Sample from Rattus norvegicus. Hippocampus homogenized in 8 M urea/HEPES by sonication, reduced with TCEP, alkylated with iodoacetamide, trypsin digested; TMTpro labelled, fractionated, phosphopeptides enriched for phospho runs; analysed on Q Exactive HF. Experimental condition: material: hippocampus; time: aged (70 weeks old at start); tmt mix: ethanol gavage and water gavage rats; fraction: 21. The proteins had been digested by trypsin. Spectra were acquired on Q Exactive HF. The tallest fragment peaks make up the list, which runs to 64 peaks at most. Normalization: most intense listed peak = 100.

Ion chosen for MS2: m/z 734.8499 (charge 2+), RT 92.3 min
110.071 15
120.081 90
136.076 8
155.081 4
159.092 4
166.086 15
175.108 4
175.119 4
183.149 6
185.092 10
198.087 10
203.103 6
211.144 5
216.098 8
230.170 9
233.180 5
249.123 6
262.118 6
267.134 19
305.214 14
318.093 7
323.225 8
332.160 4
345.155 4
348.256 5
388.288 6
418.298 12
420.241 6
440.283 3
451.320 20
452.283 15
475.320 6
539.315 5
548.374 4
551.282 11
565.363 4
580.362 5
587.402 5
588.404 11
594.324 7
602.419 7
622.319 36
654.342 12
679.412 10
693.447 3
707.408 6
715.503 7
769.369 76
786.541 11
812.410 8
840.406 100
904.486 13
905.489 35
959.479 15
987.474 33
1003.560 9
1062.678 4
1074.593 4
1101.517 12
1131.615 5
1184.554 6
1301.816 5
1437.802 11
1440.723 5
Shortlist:
* (+304.21)-FSDDAFNTTF (confidence 99%)
Calculated monoisotopic mass: 1467.6843 Da; Mass error: +0.7 ppm; Explained intensity: 58%; Backbone bonds with an ion: 9 of 9; Protein match: Ras-related protein Rab-10 (Rab10, P35281); Residues: 29-38; Protein's organism: Rattus norvegicus; Peptide ends: one end was not made by the enzyme
Peak assignments:
imm F 120.081
y1 166.086
int. TT-CO 175.108
int. TT-H2O 185.092
int. NT-H2O 198.087
int. TT 203.103
int. NT 216.098
y2-H2O 249.123
int. FN 262.118
y2 267.134
whole tag 305.214
int. SDD 318.093
b1 452.283
b2 539.315
b3 654.342
b4 769.369
a5 812.410
b5 840.406
a6 959.479
b6 987.474
b7 1101.517
b8-H2O 1184.554